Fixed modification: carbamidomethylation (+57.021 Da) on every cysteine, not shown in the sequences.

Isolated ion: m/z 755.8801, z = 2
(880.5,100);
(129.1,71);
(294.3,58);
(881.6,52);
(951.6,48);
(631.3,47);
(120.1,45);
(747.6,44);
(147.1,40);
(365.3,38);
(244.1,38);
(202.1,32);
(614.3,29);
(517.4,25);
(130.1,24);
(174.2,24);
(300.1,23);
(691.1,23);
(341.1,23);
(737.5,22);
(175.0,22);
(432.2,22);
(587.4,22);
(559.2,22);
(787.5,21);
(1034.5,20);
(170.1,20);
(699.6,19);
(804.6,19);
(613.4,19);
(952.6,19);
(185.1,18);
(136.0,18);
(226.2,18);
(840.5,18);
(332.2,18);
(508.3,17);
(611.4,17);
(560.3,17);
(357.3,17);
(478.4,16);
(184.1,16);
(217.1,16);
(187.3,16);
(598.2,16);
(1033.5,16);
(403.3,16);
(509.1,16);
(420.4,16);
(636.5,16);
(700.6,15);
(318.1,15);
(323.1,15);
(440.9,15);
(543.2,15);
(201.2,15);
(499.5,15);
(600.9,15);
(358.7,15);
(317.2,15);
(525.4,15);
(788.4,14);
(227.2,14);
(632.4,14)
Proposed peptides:
#1 NSDDKAPFSALAFK (prob. 99%)
Elemental formula: C68H103N17O22; Calculated monoisotopic mass: 1509.7464 Da; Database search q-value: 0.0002; From protein: Elongation factor G (fusA, P57593); Position in protein: 310-323; Precursor neutral mass: 1509.746 Da; Order taken from the database: N1-S2, P7-F8, S9-A10
Fragment assignments:
F immonium 120.1
y(1)-H2O+ 129.1
y(1)+ 147.1
a(2)+ 174.2
b(2)-H2O+ 184.1
b(2)-NH3+ 185.1
b(2)+ 202.1
y(2)+ 294.3
b(3)-NH3+ 300.1
b(3)+ 317.2
y(3)+ 365.3
b(4)+ 432.2
y(8)++ 440.9
y(4)+ 478.4
b(5)-NH3+ 543.2
b(5)+ 560.3
b(6)-H2O+ 613.4
b(6)-NH3+ 614.3
b(6)+ 631.3
b(6)+ iso1 632.4
y(6)+ 636.5
y(8)+ 880.5
y(8)+ iso1 881.6
y(9)+ 951.6
y(9)+ iso1 952.6
b(10)+ 1033.5

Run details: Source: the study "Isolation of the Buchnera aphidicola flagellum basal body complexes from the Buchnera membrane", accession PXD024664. The material is from Buchnera aphidicola str. APS (Acyrthosiphon pisum). The sample: strain: APS (symbiont of Acyrthosiphon pisum); material: Buchnera cells isolated from pea aphids; host: Acyrthosiphon pisum line LSR1, 4th instar. The digestion used trypsin. Spectra were acquired on Orbitrap Fusion. Expect fragment mass errors of up to 0.5 m/z.